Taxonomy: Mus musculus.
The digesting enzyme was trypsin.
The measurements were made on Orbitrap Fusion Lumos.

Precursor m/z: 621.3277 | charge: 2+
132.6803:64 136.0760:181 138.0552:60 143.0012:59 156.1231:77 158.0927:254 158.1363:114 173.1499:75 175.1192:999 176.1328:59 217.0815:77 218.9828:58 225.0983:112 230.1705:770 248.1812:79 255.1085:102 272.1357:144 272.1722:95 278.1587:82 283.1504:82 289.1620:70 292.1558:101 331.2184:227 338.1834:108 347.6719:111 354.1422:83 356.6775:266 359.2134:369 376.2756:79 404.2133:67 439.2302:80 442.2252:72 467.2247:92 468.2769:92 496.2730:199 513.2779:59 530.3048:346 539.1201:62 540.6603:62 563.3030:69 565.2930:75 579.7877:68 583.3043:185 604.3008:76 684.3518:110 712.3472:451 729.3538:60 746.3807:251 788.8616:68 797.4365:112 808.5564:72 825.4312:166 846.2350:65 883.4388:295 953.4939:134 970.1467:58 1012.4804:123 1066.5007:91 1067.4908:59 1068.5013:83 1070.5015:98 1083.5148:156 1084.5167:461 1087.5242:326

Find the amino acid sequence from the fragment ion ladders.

Taking the precursor at m/z 621.3277 with its charge of 2+, we get a neutral mass of 1240.641 Da.

y ladder, starting at 19.018 for water plus a proton, read from the C-terminus:
y1 175.1192: +156.1014 = R
y2 289.1620: +114.0428 = N
y4 530.3048: +241.1428 = perhaps L/I + Q (order unknown)
y6 746.3807: +216.0759 = perhaps D + T, or E + S (order unknown)
y7 883.4388: +137.0581 = H
Difference between MH+ and the last y ion: 358.21 = E with the terminal +229.16

b-ion series, N-terminus onward, starting at 1.007 (a proton):
b1 359.2134: +358.2061 = E with the terminal +229.16
b2 496.2730: +137.0596 = H
b3 583.3043: +87.0313 = S
b4 712.3472: +129.0429 = E
b5 825.4312: +113.0840 = L/I
b6 953.4939: +128.0627 = Q
Delta (MH+ - H2O - last b): 270.14 = perhaps N + R (order unknown)

For the matched peptide, (tmt)-EHSELQNR, the calculated mass is 1240.636 Da. The masses do not tell L from I, so that choice is not read from the ladders.

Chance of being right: 99%
Fragment matches: 158.0927 is y1-NH3; 175.1192 is y1; 217.0815 is internal SE; 225.0983 is internal HS; 230.1705 is cleaved tag; 272.1357 is y2-NH3; 289.1620 is y2; 331.2184 is a1; 347.6719 is b4-H2O 2+; 354.1422 is internal HSE; 356.6775 is b4 2+; 359.2134 is b1; 404.2133 is b5-H2O 2+; 442.2252 is y7 2+; 467.2247 is internal HSEL; 468.2769 is a2; 496.2730 is b2; 513.2779 is y4-NH3; 530.3048 is y4; 565.2930 is b3-H2O; 583.3043 is b3; 684.3518 is a4; 712.3472 is b4; 729.3538 is y6-NH3; 746.3807 is y6; 797.4365 is a5; 825.4312 is b5; 883.4388 is y7; 953.4939 is b6